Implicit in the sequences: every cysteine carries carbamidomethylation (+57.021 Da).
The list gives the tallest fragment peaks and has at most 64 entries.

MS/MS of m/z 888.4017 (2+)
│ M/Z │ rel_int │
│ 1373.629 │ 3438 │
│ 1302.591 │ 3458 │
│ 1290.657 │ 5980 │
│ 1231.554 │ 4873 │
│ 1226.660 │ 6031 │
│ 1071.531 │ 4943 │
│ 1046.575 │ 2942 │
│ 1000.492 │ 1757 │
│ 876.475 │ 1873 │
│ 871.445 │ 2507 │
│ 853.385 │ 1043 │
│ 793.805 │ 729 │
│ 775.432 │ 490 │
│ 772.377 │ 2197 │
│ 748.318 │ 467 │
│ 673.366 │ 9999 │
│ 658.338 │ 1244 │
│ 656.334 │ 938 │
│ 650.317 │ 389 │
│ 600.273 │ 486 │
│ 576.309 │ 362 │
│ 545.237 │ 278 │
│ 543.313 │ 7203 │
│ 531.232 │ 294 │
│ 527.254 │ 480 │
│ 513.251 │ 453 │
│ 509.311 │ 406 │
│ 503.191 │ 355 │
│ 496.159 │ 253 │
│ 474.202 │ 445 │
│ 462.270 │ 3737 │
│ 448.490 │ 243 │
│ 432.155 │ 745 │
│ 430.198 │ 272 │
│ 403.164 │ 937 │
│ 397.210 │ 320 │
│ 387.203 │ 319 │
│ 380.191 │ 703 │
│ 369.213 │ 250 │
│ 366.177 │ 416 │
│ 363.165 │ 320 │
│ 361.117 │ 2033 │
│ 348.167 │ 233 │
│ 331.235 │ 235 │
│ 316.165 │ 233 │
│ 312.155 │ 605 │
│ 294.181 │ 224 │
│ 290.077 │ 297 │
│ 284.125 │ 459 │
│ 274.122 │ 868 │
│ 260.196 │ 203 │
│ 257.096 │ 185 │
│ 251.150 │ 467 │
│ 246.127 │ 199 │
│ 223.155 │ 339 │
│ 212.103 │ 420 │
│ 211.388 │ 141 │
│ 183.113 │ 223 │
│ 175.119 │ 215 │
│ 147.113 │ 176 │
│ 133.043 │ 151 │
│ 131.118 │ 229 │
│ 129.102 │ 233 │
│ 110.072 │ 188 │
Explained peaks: y1 +K 147.113, y2 +I 260.196, y3 +A 331.235, y5 +PD 543.313, y6 +D 658.338, y7 +N 772.377, y8 +V 871.445, y9 +E 1000.492, y10 +A 1071.531, y11 +C 1231.554, y12 +A 1302.591, y13 +A 1373.629, b2 +LC 274.122, b3 +E 403.164, b4 +A 474.202, b5 +A 545.237, y1-18 129.102, y10-18^2+ 527.254, a2 246.127, int PDA 284.125, int CE 290.077, int CEA 361.117, int PDAI 397.210, int CEAA 432.155, immonium C(cam) 133.043
Top candidate: LCEAACAEVNDPDAIK
Certainty: confident
Calculated mass: 1774.7866 Da | Precursor error: +1.3 ppm | Intensity explained: 48% | Bonds covered: 13 of 15 | Protein match: Malonyl-CoA:ACP transacylase (MAT) domain-containing protein (PPAR00522_LOCUS7849, A0A6U0V705) | Location: 195-210 | Stretches of unproven order: L1-C2, P12-D13

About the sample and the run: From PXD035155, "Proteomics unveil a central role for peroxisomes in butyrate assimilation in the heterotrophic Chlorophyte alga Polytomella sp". Source species: Polytomella sp. SAG 198.80. Experimental condition: strain: SAG 198.80; material: cells; medium: HBP medium with butyrate (1 gC/L); time: exponential growth phase. Proteins were cut into peptides with trypsin. Acquisition instrument: Q Exactive HF.